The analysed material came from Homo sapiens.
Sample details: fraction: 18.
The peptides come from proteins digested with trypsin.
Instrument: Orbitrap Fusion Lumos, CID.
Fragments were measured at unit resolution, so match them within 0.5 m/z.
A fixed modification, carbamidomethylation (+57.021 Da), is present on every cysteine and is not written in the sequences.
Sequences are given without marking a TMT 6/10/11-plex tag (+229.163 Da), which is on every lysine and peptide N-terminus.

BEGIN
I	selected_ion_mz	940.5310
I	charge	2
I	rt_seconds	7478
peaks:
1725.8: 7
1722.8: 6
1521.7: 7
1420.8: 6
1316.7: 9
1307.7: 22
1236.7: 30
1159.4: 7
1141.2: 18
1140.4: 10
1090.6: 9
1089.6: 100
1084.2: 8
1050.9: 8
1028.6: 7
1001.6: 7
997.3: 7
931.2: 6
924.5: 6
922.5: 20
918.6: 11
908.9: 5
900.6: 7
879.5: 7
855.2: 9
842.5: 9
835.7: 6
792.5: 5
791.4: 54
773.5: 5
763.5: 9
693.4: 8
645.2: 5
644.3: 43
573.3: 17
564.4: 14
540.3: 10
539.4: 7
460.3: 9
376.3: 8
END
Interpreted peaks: y1 +K at 376.3 | y3 +ST at 564.4 | y4 +E at 693.4 | y5 +W at 879.5 | y7 +PL at 1089.6 | y8 +F at 1236.7 | y9 +A at 1307.7 | y10 +L at 1420.8 | y11 +T at 1521.7 | b2 +ET at 460.3 | b3 +L at 573.3 | b4 +A at 644.3 | b5 +F at 791.4 | b7 +PL at 1001.6 | b9 +WE at 1316.7 | b5-H2O at 773.5 | a5 at 763.5 | b4 M+1 at 645.2 | b5 M+1 at 792.5 | y7 M+1 at 1090.6
Shortlist:
- ETLAFPLWESTK, probability 99%
Modifications: only the fixed ones | Molecular formula: C83[13C]8H140N16[15N]2O24 | Error: -1.2 ppm | From protein: DmX-like protein 1 (DMXL1, Q9Y485) | Organism: Homo sapiens | Residues whose order the peaks leave open: P6-L7, S10-T11